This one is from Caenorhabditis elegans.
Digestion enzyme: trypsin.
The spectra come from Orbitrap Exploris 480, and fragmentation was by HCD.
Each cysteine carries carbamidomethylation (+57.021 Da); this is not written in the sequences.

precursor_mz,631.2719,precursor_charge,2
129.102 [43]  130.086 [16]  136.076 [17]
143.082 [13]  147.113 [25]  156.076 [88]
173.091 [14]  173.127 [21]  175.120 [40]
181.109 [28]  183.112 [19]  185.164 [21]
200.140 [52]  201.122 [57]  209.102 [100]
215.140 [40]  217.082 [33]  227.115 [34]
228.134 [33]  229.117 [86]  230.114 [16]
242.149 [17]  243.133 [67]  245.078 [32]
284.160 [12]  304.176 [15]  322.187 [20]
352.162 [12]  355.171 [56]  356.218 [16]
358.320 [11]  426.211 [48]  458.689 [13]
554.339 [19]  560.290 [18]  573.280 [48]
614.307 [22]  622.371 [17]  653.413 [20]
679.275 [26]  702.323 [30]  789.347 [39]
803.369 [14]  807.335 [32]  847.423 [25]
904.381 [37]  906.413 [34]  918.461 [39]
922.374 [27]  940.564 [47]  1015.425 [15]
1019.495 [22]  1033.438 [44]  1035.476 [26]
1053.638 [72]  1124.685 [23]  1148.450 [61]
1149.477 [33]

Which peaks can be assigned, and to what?
- 156.08: y1
- 201.12: a2
- 209.10: y2-18
- 227.12: y2
- 229.12: b2
- 355.17: y4
- 426.21: y5
- 573.28: y6
- 702.32: y7
- 789.35: y8
- 904.38: y9
- 1015.43: y10-18
- 1033.44: y10
- 1148.45: y11

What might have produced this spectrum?
IDEDSEFAGAAH - 99%

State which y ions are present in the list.
y1, y2, y4, y5, y6, y7, y8, y9, y10 and y11.

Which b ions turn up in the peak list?
b2.